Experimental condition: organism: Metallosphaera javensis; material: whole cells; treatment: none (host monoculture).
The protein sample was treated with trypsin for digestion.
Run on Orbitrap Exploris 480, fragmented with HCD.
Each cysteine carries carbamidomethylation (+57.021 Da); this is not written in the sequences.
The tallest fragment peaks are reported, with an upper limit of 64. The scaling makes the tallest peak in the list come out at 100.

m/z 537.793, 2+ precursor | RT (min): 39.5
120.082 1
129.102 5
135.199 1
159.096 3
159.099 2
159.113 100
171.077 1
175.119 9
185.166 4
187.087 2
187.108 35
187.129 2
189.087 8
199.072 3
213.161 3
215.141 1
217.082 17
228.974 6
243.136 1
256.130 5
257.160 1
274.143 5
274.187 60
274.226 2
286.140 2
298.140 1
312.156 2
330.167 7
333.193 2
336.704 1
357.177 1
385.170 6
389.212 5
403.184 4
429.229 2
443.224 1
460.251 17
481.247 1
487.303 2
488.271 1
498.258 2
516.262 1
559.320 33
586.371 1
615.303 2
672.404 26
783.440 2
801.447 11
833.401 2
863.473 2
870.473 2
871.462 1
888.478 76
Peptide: none found